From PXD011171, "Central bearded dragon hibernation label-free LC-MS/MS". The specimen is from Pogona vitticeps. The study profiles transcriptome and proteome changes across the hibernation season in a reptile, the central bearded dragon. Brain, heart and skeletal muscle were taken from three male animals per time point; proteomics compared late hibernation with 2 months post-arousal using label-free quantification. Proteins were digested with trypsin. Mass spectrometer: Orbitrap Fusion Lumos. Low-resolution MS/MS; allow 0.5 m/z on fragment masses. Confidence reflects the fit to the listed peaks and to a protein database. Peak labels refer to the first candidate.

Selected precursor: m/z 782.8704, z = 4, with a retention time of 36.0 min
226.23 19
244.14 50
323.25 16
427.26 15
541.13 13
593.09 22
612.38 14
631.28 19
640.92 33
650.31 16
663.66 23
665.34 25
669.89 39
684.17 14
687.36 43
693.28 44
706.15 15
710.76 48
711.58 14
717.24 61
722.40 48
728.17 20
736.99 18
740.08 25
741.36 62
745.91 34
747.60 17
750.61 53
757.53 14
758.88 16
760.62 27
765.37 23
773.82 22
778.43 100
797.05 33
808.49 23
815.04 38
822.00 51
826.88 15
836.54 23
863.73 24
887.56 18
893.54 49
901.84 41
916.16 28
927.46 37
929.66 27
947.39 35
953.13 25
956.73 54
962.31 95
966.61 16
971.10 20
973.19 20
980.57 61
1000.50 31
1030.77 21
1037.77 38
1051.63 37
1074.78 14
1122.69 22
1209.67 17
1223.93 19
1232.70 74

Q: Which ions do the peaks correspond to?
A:
244.14	y2
836.54	y9
893.54	y10
980.57	y11
1051.63	y12
1122.69	y13
1209.67	y14
808.49	y18++
916.16	y20++
973.19	y21++
1037.77	y22++
797.05	y24+++
901.84	y27+++
947.39	y28+++
971.10	y29+++
427.26	b4
541.13	b5
612.38	b6
741.36	b7
927.46	b8
757.53	b13++
815.04	b14++
669.89	b18+++
717.24	b20+++
1232.70	b25++
822.00	b25+++
929.66	b28+++
226.23	y2-H2O
693.28	b12++ or b19+++
722.40	y7 or y16++
863.73	y26+++ or y19-H2O++
778.43	precursor-H2O++++

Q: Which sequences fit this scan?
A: MSAHNAEWKENSQDGPHSAASGGGGPPKVPK (99%)

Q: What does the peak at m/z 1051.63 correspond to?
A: m/z 1051.63 = y12; the last 12 residues (ASGGGGPPKVPK), charge 1+.

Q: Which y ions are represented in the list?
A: y2, y9, y10, y11, y12, y13, y14, y18, y20, y21, y22, y24, y27, y28 and y29.

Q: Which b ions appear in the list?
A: b4, b5, b6, b7, b8, b13, b14, b18, b20, b25 and b28.

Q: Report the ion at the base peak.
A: That's precursor-H2O++++ at m/z 778.43, in other words the whole peptide after loss of water.